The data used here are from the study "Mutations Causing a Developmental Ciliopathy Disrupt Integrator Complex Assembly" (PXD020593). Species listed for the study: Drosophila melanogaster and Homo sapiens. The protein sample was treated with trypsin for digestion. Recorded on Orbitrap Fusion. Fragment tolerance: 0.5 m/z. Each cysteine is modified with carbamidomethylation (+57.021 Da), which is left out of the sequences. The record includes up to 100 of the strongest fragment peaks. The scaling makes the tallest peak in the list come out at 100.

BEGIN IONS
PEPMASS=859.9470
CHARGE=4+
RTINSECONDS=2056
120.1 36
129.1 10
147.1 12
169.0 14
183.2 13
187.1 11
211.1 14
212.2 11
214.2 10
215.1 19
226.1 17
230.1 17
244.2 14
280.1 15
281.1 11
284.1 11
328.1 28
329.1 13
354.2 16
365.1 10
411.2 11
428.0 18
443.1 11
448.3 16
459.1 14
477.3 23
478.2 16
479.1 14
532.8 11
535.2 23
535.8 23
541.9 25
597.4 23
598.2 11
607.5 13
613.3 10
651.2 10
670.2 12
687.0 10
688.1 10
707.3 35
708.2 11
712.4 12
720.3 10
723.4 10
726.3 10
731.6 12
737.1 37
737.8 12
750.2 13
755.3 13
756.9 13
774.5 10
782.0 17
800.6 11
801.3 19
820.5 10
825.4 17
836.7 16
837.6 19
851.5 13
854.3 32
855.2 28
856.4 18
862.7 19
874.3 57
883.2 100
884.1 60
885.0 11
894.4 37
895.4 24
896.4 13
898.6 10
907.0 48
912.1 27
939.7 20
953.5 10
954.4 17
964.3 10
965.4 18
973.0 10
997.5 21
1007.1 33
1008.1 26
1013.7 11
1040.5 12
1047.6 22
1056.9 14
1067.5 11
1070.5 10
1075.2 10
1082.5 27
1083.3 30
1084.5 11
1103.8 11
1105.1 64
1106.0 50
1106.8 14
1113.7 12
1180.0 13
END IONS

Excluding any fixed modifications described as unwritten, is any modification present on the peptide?
Negative.

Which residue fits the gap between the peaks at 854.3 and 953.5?
The peaks are 99.2 apart, matching valine (V) with residue mass 99.1.

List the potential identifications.
HAGVLTQFVEMMTNLPLNTTTATAPAEPQKPK
Assignment confidence: high

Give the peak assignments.
883.2 → y17++
894.4 → y8
120.1 → F immonium
707.3 → b7
854.3 → b8
1082.5 → b10
541.9 → b10++
895.4 → y8 isotope
477.3 → b9++
597.4 → y5
939.7 → y18++
965.4 → y9
354.2 → y3-H2O or b7++
244.2 → y2
183.2 → b4++
147.1 → y1
708.2 → b7 isotope
598.2 → y5 isotope
953.5 → b9
723.4 → b13++
726.3 → y6
365.1 → b4